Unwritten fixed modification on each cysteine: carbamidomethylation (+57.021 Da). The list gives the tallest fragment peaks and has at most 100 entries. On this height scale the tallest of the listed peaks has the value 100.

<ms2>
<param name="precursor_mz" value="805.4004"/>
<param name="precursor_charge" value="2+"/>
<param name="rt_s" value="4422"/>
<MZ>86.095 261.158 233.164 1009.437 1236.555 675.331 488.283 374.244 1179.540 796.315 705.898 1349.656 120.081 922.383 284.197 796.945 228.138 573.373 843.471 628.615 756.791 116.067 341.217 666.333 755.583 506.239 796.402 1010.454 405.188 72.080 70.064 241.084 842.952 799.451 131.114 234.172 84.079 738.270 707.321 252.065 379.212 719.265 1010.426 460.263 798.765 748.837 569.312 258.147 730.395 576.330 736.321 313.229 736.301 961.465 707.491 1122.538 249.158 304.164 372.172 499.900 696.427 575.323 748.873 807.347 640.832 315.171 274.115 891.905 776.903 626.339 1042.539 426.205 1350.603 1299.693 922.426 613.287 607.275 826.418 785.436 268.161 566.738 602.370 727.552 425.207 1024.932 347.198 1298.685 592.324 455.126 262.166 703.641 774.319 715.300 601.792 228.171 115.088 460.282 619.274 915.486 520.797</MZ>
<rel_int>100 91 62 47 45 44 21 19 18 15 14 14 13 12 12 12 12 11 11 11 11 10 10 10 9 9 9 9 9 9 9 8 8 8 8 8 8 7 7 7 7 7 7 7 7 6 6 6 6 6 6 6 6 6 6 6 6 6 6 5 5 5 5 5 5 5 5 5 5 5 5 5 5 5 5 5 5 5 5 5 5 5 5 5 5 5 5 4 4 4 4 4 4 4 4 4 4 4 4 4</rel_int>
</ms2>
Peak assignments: 736.301 = y6, 922.383 = y7, 1009.437 = y8, 1179.540 = y10, 1236.555 = y11, 1349.656 = y12, 675.331 = y12^2, 261.158 = b2, 374.244 = b3, 488.283 = b5, 233.164 = a2, 796.402 = precursor-H2O^2, 258.147 = int GIS, 341.217 = int IGGI, 86.095 = imm L/I, 120.081 = imm F
Best match: LFIGGISWDTTEDR
Match probability: 55%
Lower-ranked matches: LFIGGISWDTSEER, 15%; something else, 30%
Precursor neutral mass: 1608.786 Da

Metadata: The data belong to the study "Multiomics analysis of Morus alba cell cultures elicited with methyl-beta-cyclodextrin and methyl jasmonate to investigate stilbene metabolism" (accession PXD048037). Taxonomy: Morus alba. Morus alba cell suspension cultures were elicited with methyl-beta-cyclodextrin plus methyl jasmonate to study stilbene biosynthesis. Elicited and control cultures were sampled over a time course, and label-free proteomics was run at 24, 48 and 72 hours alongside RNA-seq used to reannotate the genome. The sample: material: suspension culture cells; extract: total protein, phenol extraction, tryptic digest; treatment: control (unelicited); time: 72 h. Peptides were produced with trypsin as the protease. Precursors were fragmented using CID; instrument: 6550 iFunnel Q-TOF LC/MS.